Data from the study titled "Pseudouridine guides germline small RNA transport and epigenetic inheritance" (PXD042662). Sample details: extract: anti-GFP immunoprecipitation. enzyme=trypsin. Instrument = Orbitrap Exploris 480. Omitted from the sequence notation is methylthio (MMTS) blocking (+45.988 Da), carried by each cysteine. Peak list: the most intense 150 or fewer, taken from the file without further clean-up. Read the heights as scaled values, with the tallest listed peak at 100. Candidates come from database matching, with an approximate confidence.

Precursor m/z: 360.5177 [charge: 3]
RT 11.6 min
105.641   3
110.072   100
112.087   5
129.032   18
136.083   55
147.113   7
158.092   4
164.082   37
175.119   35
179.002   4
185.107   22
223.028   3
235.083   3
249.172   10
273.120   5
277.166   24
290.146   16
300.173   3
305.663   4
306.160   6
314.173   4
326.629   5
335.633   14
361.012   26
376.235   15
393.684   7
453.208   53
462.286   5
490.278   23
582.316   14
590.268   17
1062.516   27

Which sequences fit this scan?
RYGIHYDR
Chance of being right: 0.99
Alternative assignments: nothing close

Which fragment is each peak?
immonium H at 110.072, immonium R-NH3 at 112.087, y1-NH3 at 158.092, y1 at 175.119, y2-NH3 at 273.120, y2 at 290.146, b5^2 at 314.173, y3 at 453.208, a4 at 462.286, b4 at 490.278, y4 at 590.268

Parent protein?
THO complex subunit 4B (ALY2, Q8L719), residues 136 to 143 (other genes whose proteins hold it: 2).

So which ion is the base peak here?
The peak at m/z 110.072 is assigned to immonium H, which represents the immonium ion of histidine.